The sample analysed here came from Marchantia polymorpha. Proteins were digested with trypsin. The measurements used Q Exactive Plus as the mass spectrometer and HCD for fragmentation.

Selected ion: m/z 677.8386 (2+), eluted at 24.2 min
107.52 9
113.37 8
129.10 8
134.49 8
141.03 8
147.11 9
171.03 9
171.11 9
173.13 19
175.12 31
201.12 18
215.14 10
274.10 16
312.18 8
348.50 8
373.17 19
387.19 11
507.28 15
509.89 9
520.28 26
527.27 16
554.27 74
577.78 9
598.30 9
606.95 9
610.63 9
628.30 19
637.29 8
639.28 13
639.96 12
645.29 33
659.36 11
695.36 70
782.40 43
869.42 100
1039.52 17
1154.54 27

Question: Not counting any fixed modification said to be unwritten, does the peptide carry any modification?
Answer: Nope.

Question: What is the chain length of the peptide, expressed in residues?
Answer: Residues: 13.

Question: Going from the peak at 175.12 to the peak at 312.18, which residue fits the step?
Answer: They sit 137.06 apart, and that matches histidine (H) (residue mass 137.06).

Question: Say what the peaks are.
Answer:
| m/z | ion |
|---|---|
| 171.11 | internal-GL |
| 173.13 | a2 |
| 175.12 | y1 |
| 201.12 | b2 |
| 274.10 | internal-TDG |
| 312.18 | y2 |
| 373.17 | b4 |
| 527.27 | y4 |
| 577.78 | y11 2+ |
| 598.30 | y5 |
| 628.30 | y12 2+ |
| 695.36 | y6 |
| 782.40 | y7 |
| 869.42 | y8 |
| 1039.52 | y10 |
| 1154.54 | y11 |

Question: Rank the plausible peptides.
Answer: VTDGLSSPAQSHR, 99%

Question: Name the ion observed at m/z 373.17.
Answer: m/z 373.17, ion b4, the first 4 residues (VTDG), charge 1+.

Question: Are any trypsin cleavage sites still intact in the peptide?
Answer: No missed cleavages.

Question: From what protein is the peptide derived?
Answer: Uncharacterized protein (AXG93_1864s1440, A0A176WRV2), residues 974 to 986 (other genes whose proteins hold it: 1).